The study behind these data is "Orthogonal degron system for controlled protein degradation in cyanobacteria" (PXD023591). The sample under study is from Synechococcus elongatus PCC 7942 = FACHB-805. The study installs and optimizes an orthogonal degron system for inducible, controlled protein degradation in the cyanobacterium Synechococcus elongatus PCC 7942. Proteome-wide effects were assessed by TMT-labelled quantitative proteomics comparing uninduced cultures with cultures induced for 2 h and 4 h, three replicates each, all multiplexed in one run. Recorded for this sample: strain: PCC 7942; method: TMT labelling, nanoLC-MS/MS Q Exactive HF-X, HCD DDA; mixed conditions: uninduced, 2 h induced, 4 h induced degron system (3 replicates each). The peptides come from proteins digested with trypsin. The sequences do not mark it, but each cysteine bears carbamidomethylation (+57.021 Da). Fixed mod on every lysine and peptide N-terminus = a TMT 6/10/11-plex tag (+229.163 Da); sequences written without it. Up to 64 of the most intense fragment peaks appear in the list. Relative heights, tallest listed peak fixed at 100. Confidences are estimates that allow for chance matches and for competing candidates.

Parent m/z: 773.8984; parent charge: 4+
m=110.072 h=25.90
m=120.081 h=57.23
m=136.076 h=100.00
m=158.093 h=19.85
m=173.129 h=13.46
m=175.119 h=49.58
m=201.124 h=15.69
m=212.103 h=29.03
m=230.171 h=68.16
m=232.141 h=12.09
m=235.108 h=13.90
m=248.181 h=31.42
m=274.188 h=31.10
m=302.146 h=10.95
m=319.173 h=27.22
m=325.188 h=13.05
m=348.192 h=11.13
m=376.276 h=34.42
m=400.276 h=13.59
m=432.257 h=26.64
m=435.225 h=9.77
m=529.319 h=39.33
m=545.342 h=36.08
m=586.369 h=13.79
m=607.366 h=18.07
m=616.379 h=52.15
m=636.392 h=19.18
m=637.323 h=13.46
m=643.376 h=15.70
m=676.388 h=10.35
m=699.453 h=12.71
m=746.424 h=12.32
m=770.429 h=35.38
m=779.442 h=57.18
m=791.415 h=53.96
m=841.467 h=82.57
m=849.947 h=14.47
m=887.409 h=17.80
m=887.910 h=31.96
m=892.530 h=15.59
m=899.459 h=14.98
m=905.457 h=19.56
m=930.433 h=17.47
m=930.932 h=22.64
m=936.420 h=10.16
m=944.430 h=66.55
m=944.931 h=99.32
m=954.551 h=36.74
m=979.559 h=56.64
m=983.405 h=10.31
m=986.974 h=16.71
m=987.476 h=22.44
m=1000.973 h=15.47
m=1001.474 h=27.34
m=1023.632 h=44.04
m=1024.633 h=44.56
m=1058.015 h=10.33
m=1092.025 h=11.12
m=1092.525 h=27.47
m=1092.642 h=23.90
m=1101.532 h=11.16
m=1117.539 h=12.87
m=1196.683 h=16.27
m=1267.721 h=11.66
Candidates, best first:
1. GLEFDNPDRPECNNLLSLYAILSGR	0.99
PTMs: only the fixed ones
Theoretical neutral mass: 3091.5600 Da
Matched intensity: 64%
Measured neutral mass: 3091.564 Da
Peaks accounted for: imm(F) (120.081), imm(Y) (136.076), y1-NH3 (158.093), int(LS-CO) (173.129), y1 (175.119), int(LS) (201.124), int(NP) (212.103), intact tag (230.171), y2 (232.141), int(YA) (235.108), y3-NH3 (302.146), y3 (319.173), int(LYA) (348.192), b2 (400.276), y4 (432.257), int(SLYA) (435.225), b3 (529.319), y5 (545.342), y6 (616.379), b9^2 (637.323), b4 (676.388), y7 (779.442), b5 (791.415), b13^2 (887.409), b13^2 13C (887.910), y8 (892.530), b6 (905.457), b14^2 (944.430), b14^2 13C (944.931), y9 (979.559), b15^2 (1000.973), b15^2 13C (1001.474), b17-H2O^2 (1092.025), b17-NH3^2 (1092.525), y10 (1092.642), b8 (1117.539)